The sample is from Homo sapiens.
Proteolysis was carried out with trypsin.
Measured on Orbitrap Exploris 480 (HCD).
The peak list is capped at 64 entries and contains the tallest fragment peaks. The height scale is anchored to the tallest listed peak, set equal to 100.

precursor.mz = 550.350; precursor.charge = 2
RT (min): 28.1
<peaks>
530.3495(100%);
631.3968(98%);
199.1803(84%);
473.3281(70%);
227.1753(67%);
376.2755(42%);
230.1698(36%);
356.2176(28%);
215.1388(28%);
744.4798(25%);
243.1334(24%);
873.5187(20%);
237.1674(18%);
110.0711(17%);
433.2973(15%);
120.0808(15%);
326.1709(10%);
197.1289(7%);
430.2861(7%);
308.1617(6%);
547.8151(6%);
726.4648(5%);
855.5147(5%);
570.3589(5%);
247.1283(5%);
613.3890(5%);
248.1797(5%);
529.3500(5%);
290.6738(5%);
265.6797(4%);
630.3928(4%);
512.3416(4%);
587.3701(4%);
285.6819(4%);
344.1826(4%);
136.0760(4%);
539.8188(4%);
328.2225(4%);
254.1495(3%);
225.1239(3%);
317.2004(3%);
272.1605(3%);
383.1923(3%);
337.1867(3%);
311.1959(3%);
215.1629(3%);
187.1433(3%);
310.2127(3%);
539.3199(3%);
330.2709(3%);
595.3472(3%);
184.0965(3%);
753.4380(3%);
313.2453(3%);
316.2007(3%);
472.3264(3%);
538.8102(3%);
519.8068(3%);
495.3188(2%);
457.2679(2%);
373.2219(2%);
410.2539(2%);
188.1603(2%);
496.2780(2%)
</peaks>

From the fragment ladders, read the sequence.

The 2+ precursor ion, m/z 550.350, has neutral mass 1098.685 Da.

y series, read from the C-terminus, starting from water plus a proton (19.018):
y1 376.2755: +357.2577 = K(+229.16)
y2 473.3281: +97.0526 = P
y3 530.3495: +57.0214 = G
y4 631.3968: +101.0473 = T
y5 744.4798: +113.0830 = L/I
y6 873.5187: +129.0389 = E
Last y -> MH+ (whole peptide): 226.17 = maybe L/I + L/I

From a start of one proton (1.007), the b ions read from the N-terminal end:
b2 227.1753: +226.1680 = maybe L/I + L/I
b3 356.2176: +129.0423 = E

From these steps alone: (226.1680 Da)ELTGPK[+229.1629]. Mass does not tell L from I, so L stands for either.

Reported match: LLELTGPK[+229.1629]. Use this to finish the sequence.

226.1680 Da is LL, whose residues add up to 226.168.
The peptide's calculated mass is 1098.685 Da.

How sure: 99%
Marked peaks: internal LT-CO = 187.1433, internal LT-H2O = 197.1289, a2 = 199.1803, internal LT = 215.1388, internal LE-H2O = 225.1239, b2 = 227.1753, tag ion = 230.1698, internal LE = 243.1334, internal LTG-H2O = 254.1495, internal LTG = 272.1605, y4 2+ = 316.2007, internal ELT-H2O = 326.1709, a3 = 328.2225, internal ELT = 344.1826, b3 = 356.2176, y1 = 376.2755, internal LELT = 457.2679, y2 = 473.3281, y3-H2O = 512.3416, y3 = 530.3495, y4-H2O = 613.3890, y4 = 631.3968, y5-H2O = 726.4648, y5 = 744.4798, y6-H2O = 855.5147, y6 = 873.5187